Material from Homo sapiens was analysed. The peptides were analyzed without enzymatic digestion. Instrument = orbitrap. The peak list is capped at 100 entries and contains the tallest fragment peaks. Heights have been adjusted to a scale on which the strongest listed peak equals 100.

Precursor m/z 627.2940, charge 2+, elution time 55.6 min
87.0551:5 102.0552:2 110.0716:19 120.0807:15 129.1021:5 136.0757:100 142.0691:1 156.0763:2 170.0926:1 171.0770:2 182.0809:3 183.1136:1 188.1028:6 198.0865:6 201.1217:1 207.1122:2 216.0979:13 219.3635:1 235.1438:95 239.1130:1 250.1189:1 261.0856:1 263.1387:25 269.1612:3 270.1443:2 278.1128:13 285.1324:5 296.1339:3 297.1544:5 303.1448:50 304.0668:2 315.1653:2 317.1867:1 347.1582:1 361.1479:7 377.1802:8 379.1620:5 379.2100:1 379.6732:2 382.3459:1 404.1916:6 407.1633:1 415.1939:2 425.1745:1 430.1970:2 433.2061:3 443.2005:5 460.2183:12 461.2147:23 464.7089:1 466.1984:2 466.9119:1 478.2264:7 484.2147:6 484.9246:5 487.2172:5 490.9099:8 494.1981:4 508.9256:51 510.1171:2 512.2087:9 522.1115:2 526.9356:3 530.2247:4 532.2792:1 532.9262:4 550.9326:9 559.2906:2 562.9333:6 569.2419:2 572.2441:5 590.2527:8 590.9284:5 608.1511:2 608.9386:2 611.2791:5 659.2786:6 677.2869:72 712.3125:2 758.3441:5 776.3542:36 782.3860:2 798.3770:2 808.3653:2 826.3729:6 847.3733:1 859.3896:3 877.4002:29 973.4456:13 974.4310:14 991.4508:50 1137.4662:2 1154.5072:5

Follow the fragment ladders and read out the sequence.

The precursor has m/z 627.2940 and charge 2+, which gives a neutral mass of 1252.573 Da.

y-ion ladder, read starting at the C-terminus, from H2O plus a proton (19.018):
y2 303.1448: +284.1270 = maybe F + H; order not shown
y3 404.1916: +101.0468 = T
y4 461.2147: +57.0231 = G
y5 590.2527: +129.0380 = E
y6 677.2869: +87.0342 = S
y7 776.3542: +99.0673 = V
y8 877.4002: +101.0460 = T
y9 991.4508: +114.0506 = N
y10 1154.5072: +163.0564 = Y
The whole peptide (MH+) lies 99.07 above the last y ion, matching V

b series from the N-terminal end, starting value H+ (1.007):
b2 263.1387: +262.1314 = maybe V + Y; order not shown
b3 377.1802: +114.0415 = N
b4 478.2264: +101.0462 = T

So far the sequence reads VYNTVSEGT{284.1270}, with masses in place of the unread parts.

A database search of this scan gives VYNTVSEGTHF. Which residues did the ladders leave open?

HF weighs 284.127, for the gap of 284.1270.
Whole peptide: calculated 1252.572 Da, measured 1252.573.

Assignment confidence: 0.99
Ion assignments: 303.1448 -> y2, 404.1916 -> y3, 461.2147 -> y4, 590.2527 -> y5, 677.2869 -> y6, 776.3542 -> y7, 877.4002 -> y8, 991.4508 -> y9, 1154.5072 -> y10, 263.1387 -> b2, 377.1802 -> b3, 478.2264 -> b4, 285.1324 -> y2-H2O, 443.2005 -> y4-H2O, 572.2441 -> y5-H2O, 659.2786 -> y6-H2O, 758.3441 -> y7-H2O, 379.6732 -> y7-H2O++, 859.3896 -> y8-H2O, 430.1970 -> y8-H2O++, 973.4456 -> y9-H2O, 974.4310 -> y9-NH3, 487.2172 -> y9-H2O++, 1137.4662 -> y10-NH3, 569.2419 -> y10-NH3++, 460.2183 -> b4-H2O, 559.2906 -> b5-H2O, 235.1438 -> a2, 183.1136 -> int. TV-H2O, 188.1028 -> int. NT-CO, 198.0865 -> int. NT-H2O, 201.1217 -> int. TV, 216.0979 -> int. NT, 239.1130 -> int. TH, 250.1189 -> int. YN-CO, 278.1128 -> int. YN, 296.1339 -> int. GTH, 297.1544 -> int. NTV-H2O, 315.1653 -> int. NTV, 361.1479 -> int. YNT-H2O, 379.1620 -> int. YNT, 425.1745 -> int. EGTH, 87.0551 -> immonium N, 102.0552 -> immonium E, 110.0716 -> immonium H, 120.0807 -> immonium F, 136.0757 -> immonium Y